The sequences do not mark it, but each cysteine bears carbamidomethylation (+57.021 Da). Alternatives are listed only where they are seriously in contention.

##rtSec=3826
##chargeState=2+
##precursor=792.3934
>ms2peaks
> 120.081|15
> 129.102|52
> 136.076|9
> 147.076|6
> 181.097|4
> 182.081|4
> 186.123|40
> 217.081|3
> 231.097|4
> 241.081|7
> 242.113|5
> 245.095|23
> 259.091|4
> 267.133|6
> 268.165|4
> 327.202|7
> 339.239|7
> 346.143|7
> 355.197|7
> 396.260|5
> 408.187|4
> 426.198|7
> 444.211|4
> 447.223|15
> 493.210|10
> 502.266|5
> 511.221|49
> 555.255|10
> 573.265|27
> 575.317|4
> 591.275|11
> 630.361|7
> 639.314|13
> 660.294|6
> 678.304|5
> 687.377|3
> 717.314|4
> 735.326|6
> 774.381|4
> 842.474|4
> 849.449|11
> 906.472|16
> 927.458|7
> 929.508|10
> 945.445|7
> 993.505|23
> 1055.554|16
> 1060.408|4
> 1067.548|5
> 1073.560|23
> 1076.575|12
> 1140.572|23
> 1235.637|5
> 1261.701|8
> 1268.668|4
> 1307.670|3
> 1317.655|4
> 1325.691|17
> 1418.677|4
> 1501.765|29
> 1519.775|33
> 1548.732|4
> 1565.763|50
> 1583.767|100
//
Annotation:
ion	m/z
y2	267.133
y4	511.221
y5	639.314
y7	849.449
y8	906.472
y9	993.505
y10	1140.572
y11	1268.668
y12	1325.691
b2	259.091
b4	444.211
b5	591.275
b6	678.304
b7	735.326
b10	1073.560
b12	1317.655
y4-64	447.223
y4-18	493.210
y5-64	575.317
y8-64	842.474
y9-64	929.508
y10-64	1076.575
y12-18	1307.670
b2-18	241.081
b4-18	426.198
b5-18	573.265
b6-18	660.294
b7-18	717.314
b9-18	927.458
b10-18	1055.554
a2	231.097
parent	1583.767
int SGP	242.113
int GPL	268.165
int PLK	339.239
int PM[Oxidation]T	346.143
int SGPL	355.197
int GPLK	396.260
immonium F	120.081
Sequences that fit:
1. EEGKFSGPLKPM[Oxidation]TF [98%]
Modifications: oxidation on M12; Precursor error: +1.3 ppm; Share of listed intensity explained: 61%; Backbone bonds with an ion: 9 of 13; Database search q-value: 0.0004; Taxon: Mus musculus; Precursor neutral mass: 1582.772 Da; Stretches of unproven order: P8-L9, P11-M12, T13-F14

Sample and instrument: Species sampled: Mus musculus. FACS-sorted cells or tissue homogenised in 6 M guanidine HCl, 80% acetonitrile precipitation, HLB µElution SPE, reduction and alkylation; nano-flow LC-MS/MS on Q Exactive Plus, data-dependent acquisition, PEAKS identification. A protease was not used on the sample before the peptides were measured.